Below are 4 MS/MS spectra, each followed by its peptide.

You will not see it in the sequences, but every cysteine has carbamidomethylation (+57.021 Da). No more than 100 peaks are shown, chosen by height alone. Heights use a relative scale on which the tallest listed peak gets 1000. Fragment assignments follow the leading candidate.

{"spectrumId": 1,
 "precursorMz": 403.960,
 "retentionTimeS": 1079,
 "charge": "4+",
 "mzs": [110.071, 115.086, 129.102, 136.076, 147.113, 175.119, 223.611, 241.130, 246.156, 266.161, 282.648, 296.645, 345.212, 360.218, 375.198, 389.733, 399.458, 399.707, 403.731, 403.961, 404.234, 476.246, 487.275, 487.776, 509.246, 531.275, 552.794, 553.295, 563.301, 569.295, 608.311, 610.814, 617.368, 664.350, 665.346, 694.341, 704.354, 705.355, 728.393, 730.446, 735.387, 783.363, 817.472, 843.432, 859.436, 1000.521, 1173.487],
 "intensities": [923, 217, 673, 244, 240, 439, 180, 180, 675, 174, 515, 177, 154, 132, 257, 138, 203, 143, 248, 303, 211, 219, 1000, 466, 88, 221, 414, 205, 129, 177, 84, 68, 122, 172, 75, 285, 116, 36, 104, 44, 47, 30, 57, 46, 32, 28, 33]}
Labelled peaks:
mz,ion
110.071,immonium H
175.119,y1
246.156,y2
266.161,b2
375.198,y3
399.458,precursor-H2O(4+)
399.707,precursor-NH3(4+)
403.961,precursor(4+)
476.246,y4
487.275,y8(2+)
487.776,y8(2+)+i
509.246,b4
552.794,y9(2+)
553.295,y9(2+)+i
569.295,b9(2+)
608.311,y10-H2O(2+)
610.814,b10-H2O(2+)
704.354,y6
705.355,y6+i
843.432,y7-NH3
Sequence: HKNEMLRVETEAR
Confidence in the match: almost certain

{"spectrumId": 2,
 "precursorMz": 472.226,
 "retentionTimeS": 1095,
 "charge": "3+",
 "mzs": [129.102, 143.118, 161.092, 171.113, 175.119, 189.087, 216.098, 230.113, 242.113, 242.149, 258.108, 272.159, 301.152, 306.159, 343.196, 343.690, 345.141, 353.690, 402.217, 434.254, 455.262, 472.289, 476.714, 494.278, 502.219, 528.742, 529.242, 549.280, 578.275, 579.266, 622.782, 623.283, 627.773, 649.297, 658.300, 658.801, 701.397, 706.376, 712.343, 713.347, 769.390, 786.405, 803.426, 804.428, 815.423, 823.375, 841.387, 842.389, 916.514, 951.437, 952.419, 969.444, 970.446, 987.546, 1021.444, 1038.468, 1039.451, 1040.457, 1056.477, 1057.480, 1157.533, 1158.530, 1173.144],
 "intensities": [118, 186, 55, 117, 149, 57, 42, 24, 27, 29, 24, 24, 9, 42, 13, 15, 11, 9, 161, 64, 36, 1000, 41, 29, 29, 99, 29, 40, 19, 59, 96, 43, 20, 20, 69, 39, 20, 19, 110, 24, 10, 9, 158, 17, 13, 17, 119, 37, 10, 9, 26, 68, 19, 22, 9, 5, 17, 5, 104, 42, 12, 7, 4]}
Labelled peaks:
mz,ion
143.118,a2
161.092,internal-ST-CO
171.113,b2
175.119,y1
189.087,internal-ST
216.098,internal-SQ
230.113,internal-QE-CO
258.108,internal-QE
306.159,y2
345.141,internal-SQE
434.254,y3
476.714,y7-NH3(2+)
528.742,y8(2+)
529.242,y8(2+)+i
549.280,y4
579.266,y9(2+)
622.782,y10(2+)
623.283,y10(2+)+i
649.297,y11-H2O(2+)
658.300,y11(2+)
658.801,y11(2+)+i
712.343,y5
713.347,y5+i
823.375,y6-H2O
841.387,y6
842.389,y6+i
951.437,y7-H2O
952.419,y7-NH3
969.444,y7
970.446,y7+i
1038.468,y8-H2O
1039.451,y8-NH3
1040.457,y8-NH3+i
1056.477,y8
1057.480,y8+i
1157.533,y9
1158.530,y9+i
Sequence: VASTSQEYDKMR
Confidence in the match: almost certain

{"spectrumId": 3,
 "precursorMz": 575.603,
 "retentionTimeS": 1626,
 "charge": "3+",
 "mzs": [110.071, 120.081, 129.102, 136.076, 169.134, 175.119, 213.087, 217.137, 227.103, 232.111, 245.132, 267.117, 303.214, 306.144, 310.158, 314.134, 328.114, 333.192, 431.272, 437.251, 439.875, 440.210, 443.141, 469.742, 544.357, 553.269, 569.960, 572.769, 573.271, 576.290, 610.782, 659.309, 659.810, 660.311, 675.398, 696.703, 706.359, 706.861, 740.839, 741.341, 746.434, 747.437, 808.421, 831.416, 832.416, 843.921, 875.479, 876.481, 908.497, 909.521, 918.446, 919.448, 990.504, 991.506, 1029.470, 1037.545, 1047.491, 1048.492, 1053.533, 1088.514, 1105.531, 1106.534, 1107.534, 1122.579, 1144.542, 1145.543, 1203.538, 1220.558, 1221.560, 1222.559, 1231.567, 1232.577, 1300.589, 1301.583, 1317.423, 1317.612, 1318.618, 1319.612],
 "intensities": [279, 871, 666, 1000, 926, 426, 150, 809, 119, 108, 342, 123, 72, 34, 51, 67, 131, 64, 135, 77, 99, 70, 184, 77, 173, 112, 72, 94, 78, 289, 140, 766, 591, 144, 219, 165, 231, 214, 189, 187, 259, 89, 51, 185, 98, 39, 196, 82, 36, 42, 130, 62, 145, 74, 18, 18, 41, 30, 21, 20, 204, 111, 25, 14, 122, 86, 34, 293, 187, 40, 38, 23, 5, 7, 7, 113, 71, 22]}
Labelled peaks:
mz,ion
136.076,immonium Y
175.119,y1
213.087,internal-PD
217.137,a2
245.132,b2
303.214,y2
328.114,internal-PDD
431.272,y3
439.875,y11(3+)
440.210,y11(3+)+i
443.141,internal-PDDD
544.357,y4
553.269,y9(2+)
610.782,y10(2+)
659.309,y11(2+)
659.810,y11(2+)+i
660.311,y11(2+)+2i
675.398,y5
740.839,y12(2+)
741.341,y12(2+)+i
746.434,y6
747.437,y6+i
875.479,y7
876.481,y7+i
990.504,y8
991.506,y8+i
1088.514,y9-NH3
1105.531,y9
1106.534,y9+i
1107.534,y9+2i
1203.538,y10-NH3
1220.558,y10
1221.560,y10+i
1222.559,y10+2i
1300.589,y11-NH3
1301.583,y11-NH3+i
1317.612,y11
1318.618,y11+i
1319.612,y11+2i
Sequence: LMYPDDDEAMLQKR
Confidence in the match: almost certain

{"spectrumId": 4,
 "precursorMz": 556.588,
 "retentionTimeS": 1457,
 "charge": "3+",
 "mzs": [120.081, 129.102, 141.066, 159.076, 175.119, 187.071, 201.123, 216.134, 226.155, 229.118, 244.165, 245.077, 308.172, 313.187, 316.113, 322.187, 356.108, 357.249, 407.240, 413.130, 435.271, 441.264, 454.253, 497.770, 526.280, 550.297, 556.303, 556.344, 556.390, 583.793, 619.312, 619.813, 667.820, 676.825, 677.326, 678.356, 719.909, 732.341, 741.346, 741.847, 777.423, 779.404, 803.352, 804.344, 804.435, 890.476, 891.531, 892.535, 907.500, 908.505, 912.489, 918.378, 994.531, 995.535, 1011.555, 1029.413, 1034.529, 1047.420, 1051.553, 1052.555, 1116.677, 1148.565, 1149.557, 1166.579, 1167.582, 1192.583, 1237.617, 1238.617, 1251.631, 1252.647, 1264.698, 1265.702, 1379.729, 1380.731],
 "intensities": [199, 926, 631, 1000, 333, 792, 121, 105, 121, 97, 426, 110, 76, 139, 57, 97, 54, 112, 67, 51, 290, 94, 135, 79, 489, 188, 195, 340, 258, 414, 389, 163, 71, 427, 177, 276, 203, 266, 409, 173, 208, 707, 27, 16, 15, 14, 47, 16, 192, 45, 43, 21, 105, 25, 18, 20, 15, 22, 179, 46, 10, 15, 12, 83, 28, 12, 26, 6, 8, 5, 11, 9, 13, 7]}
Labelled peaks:
mz,ion
120.081,immonium F
159.076,a2
175.119,y1
187.071,b2
201.123,internal-DL-CO
216.134,internal-SK
229.118,internal-DL
245.077,internal-ED
316.113,b3
322.187,y2
413.130,b4-H2O
435.271,y3
454.253,y7(2+)
497.770,y8(2+)
526.280,y9(2+)
550.297,y4
583.793,y10(2+)
619.312,y11(2+)
619.813,y11(2+)+i
667.820,y12-H2O(2+)
676.825,y12(2+)
677.326,y12(2+)+i
678.356,y5
732.341,y13-H2O(2+)
741.346,y13(2+)
741.847,y13(2+)+i
779.404,y6
890.476,y7-NH3
907.500,y7
908.505,y7+i
994.531,y8
995.535,y8+i
1034.529,y9-NH3
1051.553,y9
1052.555,y9+i
1148.565,y10-H2O
1166.579,y10
1167.582,y10+i
1237.617,y11
1238.617,y11+i
Sequence: GEEDADGSKTQDLFR
Confidence in the match: almost certain

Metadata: The sample under study is from Homo sapiens. The protein sample was treated with trypsin for digestion. Peptide fragmentation: HCD.